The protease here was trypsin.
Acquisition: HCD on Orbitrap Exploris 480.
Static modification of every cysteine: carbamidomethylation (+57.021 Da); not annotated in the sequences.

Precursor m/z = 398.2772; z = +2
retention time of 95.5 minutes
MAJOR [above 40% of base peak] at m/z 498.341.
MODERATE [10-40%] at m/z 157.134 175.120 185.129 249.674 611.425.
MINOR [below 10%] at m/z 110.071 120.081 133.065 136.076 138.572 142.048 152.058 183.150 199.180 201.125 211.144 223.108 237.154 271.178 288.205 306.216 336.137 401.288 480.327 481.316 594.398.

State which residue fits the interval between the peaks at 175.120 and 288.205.
The spacing of 113.085 matches leucine or isoleucine (L/I), whose residue mass is 113.084.

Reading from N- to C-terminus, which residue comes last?
R, arginine.

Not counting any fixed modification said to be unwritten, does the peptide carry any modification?
No.

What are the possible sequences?
ALLPILR
Reliability: secure
Competing matches: n/a

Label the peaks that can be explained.
ion	m/z
a2	157.134
y1	175.120
int(LP-28)	183.150
b2	185.129
int(LP)	211.144
y4^2	249.674
y2-17	271.178
y2	288.205
y5^2	306.216
y3	401.288
y4-18	480.327
y4-17	481.316
y4	498.341
y5-17	594.398
y5	611.425

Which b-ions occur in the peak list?
b2.

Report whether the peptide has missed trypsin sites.
The peptide contains none.